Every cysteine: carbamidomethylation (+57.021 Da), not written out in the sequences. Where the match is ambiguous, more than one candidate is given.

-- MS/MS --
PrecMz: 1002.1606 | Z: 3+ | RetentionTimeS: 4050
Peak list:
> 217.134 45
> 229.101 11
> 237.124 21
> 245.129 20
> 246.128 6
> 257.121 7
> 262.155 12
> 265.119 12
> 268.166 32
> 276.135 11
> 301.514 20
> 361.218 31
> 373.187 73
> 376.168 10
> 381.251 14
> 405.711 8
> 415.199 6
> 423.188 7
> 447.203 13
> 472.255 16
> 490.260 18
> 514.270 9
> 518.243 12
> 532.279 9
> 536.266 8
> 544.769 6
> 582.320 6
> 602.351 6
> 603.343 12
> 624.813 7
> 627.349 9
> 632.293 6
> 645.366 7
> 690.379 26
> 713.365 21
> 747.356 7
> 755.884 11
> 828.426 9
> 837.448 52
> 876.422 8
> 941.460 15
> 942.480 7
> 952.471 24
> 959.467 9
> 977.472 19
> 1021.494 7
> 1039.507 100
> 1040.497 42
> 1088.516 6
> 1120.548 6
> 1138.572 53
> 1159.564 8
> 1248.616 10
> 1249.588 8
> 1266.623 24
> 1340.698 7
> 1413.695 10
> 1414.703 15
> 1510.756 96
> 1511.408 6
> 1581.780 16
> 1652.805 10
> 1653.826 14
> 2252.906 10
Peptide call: TYPAVLGSGMPMFAAPFQVSDFSLESVR (secure)
Molecular formula: C137H206N32O40S2 | Calculated mass: 3003.4511 Da | Intensity explained: 79% | Bond coverage: 17 of 27 | Order not shown by the fragments: T1-Y2, P3-V5, G7-M10, P11-F13, S26-R28
Peak labels:
- y3, 361.22
- y4, 490.26
- y5, 603.34
- y6, 690.38
- y7, 837.45
- y8, 952.47
- y9, 1039.51
- y10, 1138.57
- y11, 1266.62
- y12, 1413.70
- y13, 1510.76
- y13^2, 755.88
- y14, 1581.78
- y15, 1652.81
- b2, 265.12
- b5, 532.28
- b6, 645.37
- b10, 977.47
- y4-H2O, 472.26
- y9-H2O, 1021.49
- y10-H2O, 1120.55
- y11-H2O, 1248.62
- y11-NH3, 1249.59
- y11-H2O^2, 624.81
- y13-NH3^2, 747.36
- b4-H2O, 415.20
- b5-H2O, 514.27
- b6-H2O, 627.35
- b9-H2O, 828.43
- b10-H2O, 959.47
- a2, 237.12
- int. PF-CO, 217.13
- int. MP, 229.10
- int. PF, 245.13
- int. PAV, 268.17
- int. FQ, 276.14
- int. PFQ, 373.19
- int. PMF, 376.17
- int. PAVL, 381.25
- int. PMFA, 447.20
- int. PMFAA, 518.24
- y12+i, 1414.70

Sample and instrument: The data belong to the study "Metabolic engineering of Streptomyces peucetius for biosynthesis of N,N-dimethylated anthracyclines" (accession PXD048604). Taxonomy: Streptomyces peucetius subsp. caesius. Protein cleavage by trypsin. Which instrument and fragmentation? Q Exactive HF and HCD.